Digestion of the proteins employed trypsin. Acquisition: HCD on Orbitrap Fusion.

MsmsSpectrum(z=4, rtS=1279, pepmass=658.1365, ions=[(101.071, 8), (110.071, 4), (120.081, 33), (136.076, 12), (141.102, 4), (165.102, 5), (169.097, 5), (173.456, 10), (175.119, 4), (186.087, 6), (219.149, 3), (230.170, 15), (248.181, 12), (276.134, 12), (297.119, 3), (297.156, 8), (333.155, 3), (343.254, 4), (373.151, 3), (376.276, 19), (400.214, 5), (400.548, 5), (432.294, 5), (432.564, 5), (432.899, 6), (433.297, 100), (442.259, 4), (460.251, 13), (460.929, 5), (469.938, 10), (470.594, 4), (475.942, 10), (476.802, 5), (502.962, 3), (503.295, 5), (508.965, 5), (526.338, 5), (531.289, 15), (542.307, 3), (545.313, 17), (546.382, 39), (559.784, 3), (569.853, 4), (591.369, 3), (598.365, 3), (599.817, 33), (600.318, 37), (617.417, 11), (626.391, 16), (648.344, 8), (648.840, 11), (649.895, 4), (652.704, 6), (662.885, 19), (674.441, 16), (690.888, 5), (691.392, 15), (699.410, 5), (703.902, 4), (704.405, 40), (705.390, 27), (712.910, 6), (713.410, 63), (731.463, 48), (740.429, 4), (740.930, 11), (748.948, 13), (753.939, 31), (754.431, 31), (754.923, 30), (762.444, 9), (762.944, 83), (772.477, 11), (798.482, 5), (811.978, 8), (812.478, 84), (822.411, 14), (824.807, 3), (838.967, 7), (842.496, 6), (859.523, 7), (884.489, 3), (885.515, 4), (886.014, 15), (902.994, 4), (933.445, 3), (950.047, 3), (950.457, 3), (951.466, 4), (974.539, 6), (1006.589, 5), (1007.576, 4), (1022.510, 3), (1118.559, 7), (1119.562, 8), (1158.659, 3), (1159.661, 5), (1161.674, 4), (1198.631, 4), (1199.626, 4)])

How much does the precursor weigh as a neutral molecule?
2628.517 Da; that is (m/z − 1.00728) times 4.

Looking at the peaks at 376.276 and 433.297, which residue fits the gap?
Between the peaks lies a gap of 57.021, matching glycine (G), for which the residue mass is 57.021.

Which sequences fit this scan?
(tmt)-VK(tmt)HEVSGETVVFQGGALGK(tmt)
Match probability: 0.99

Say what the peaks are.
376.276 y1, 433.297 y2, 546.382 y3, 617.417 y4, 674.441 y5, 731.463 y6, 859.523 y7, 1006.589 y8, 476.802 b4^2, 526.338 b5^2, 569.853 b6^2, 598.365 b7^2, 662.885 b8^2, 442.259 b8^3, 713.410 b9^2, 475.942 b9^3, 762.944 b10^2, 508.965 b10^3, 812.478 b11^2, 886.014 b12^2, 950.047 b13^2, 652.704 b14^3, 842.496 y7-NH3, 704.405 b9-H2O^2, 753.939 b10-H2O^2, 754.431 b10-NH3^2, 186.087 internal-QG, 276.134 internal-FQ, 333.155 internal-FQG, 101.071 imm Q, 110.071 imm H, 120.081 imm F, 230.170 tag ion